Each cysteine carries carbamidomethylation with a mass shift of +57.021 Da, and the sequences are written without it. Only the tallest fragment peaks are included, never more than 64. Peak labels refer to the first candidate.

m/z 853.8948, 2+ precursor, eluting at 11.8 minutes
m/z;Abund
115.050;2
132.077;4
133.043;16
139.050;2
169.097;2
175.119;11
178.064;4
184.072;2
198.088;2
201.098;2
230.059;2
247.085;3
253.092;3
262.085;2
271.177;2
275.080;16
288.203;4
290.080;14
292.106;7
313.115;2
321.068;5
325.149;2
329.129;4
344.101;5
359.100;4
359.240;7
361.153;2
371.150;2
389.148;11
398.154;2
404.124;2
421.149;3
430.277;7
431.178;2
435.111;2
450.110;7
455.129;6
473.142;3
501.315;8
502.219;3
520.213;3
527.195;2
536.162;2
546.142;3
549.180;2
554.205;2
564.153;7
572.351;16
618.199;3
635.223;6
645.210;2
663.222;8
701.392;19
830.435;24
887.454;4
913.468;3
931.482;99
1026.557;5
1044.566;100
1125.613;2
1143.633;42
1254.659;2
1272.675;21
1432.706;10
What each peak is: y1+ (175.119), y2+ (288.203), y3+ (359.240), y4+ (430.277), y5+ (501.315), y6+ (572.351), y7+ (701.392), y8+ (830.435), y9+ (931.482), y10+ (1044.566), y11+ (1143.633), y12+ (1272.675), y13+ (1432.706), b2+ (115.050), b3+ (275.080), b4+ (435.111), b5+ (564.153), b6+ (663.222), y2-NH3+ (271.177), y9-H2O+ (913.468), y10-H2O+ (1026.557), y12-H2O+ (1254.659), b5-H2O+ (546.142), b6-H2O+ (645.210), a3+ (247.085), a5+ (536.162), a6+ (635.223), int CE-CO (262.085), int CE (290.080), int CC (321.068), int CEV (389.148), int TEEA (431.178), int CCE (450.110), int CCEV (549.180), C(cam) immonium (133.043)
ID: GGCCEVITEEAAAALR
Estimated probability: 99%
Next best: none found
Theoretical neutral mass: 1705.7764 Da
Cleavages seen: 14 of 15

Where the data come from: Proteolysis was carried out with trypsin. MS used: Orbitrap Fusion Lumos.